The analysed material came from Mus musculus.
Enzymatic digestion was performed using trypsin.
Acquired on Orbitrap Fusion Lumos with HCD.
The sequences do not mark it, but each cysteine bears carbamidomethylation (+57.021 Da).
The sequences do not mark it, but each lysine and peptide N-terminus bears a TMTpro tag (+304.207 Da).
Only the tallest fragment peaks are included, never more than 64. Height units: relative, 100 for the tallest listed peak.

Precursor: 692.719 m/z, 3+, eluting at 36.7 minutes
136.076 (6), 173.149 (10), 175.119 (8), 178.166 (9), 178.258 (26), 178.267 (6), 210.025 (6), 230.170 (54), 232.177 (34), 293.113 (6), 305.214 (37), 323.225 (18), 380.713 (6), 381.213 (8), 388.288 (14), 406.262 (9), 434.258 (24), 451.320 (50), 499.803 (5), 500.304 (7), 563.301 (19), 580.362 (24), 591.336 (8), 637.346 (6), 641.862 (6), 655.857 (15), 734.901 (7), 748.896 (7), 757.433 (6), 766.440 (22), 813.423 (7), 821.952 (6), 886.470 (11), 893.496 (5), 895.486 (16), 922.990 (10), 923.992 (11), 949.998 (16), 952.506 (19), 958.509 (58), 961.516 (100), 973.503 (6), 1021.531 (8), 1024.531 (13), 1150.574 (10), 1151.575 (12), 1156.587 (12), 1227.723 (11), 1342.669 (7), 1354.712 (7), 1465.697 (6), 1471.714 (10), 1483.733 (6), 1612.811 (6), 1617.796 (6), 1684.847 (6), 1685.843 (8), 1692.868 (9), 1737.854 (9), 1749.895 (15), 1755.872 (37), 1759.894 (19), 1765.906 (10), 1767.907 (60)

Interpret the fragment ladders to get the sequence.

Precursor record: m/z 692.719 | charge 3+ | neutral mass 2075.135 Da.

y ladder from the C-terminus, baseline water + proton = 19.018:
y1 451.320: +432.302 = K(+304.21)
y2 580.362: +129.042 = E
y3 766.440: +186.078 = W
y4 895.486: +129.046 = E
y5 1024.531: +129.045 = E
From: last y ion; to: whole peptide (MH+); difference: 1051.61 = a gap that this step does not resolve

Reading the b ions from the N-terminus, with a proton (1.007) as the start:
b1 434.258: +433.251 = E with the terminal +304.21
b2 563.301: +129.043 = E

Across the two ladders, b 563.301 to the complement of y 1024.531: 489.32 = a mass that would fit G + K(+304.21)

These steps get as far as EE[489.32]EEWEK, leaving the gaps open.

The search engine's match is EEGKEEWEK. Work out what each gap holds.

GK[TMTpro] weighs 489.324, for the gap of 489.32.
The peptide's calculated mass is 2075.136 Da.

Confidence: 0.99
Assignments: y1 (451.320); cleaved tag (305.214); y2 (580.362); b1 (434.258); y3 (766.440); b2 (563.301); y4 (895.486); b6²⁺ (655.857); y5 (1024.531); a1 (406.262); b5²⁺ (591.336); b8²⁺ (813.423); b7²⁺ (748.896); y7²⁺ (757.433); y8²⁺ (821.952)